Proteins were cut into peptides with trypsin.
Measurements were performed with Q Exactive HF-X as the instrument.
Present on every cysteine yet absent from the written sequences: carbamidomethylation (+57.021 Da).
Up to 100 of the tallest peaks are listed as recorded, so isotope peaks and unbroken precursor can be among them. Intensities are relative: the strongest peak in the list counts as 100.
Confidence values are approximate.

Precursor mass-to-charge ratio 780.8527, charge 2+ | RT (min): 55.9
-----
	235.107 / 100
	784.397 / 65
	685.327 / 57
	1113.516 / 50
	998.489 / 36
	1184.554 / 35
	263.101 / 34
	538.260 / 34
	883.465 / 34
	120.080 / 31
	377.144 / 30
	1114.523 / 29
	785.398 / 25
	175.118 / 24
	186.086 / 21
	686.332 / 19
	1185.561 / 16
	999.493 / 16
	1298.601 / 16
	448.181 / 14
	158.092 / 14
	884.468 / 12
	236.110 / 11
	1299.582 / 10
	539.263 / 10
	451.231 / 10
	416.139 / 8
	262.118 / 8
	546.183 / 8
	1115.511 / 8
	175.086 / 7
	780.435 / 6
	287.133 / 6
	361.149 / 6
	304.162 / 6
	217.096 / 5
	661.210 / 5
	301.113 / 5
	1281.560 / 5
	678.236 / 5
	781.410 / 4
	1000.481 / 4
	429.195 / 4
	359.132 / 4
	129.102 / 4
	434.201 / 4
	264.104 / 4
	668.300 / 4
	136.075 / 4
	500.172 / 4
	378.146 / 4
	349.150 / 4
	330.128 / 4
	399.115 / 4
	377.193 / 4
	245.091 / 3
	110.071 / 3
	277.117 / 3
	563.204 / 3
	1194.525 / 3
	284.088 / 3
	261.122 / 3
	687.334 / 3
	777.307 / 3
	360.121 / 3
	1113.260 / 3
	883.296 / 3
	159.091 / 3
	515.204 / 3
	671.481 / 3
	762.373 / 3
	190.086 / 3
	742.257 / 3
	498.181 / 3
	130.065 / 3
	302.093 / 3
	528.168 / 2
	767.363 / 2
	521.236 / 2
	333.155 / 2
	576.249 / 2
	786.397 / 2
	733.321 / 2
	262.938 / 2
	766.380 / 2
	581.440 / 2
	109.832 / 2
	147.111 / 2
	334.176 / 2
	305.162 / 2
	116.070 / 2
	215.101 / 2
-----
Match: DFNADDVVFSFER - 99%
Elemental formula: C70H97N17O24; Calculated mass: 1559.6892 Da; Mass error: +1.0 ppm; Explained intensity: 87%; Bonds covered: 11 of 12; Observed mass: 1559.691 Da
Marked peaks:
120.08,Imm-F
158.09,y1-NH3
175.12,y1
186.09,internal NA
215.10,internal DV
235.11,a2
236.11,a2 M+1
245.09,b2-H2O
262.12,internal FN
263.10,b2
264.10,b2 M+1
277.12,internal FE
287.13,y2-NH3
301.11,internal NAD
304.16,y2
330.13,internal DDV
333.16,internal FNA
334.18,internal VFS
349.15,a3
359.13,b3-H2O
360.12,b3-NH3
377.14,b3
378.15,b3 M+1
416.14,internal NADD
429.20,internal DDVV
434.20,y3-NH3
448.18,b4
451.23,y3
521.24,y4-NH3
538.26,y4
539.26,y4 M+1
546.18,b5-NH3
563.20,b5
661.21,b6-NH3
668.30,y5-NH3
678.24,b6
685.33,y5
686.33,y5 M+1
687.33,y5 M+2
766.38,y6-H2O
767.36,y6-NH3
777.31,b7
784.40,y6
785.40,y6 M+1
786.40,y6 M+2
883.47,y7
884.47,y7 M+1
998.49,y8
999.49,y8 M+1
1113.52,y9
1114.52,y9 M+1
1184.55,y10
1185.56,y10 M+1
1281.56,y11-NH3
1298.60,y11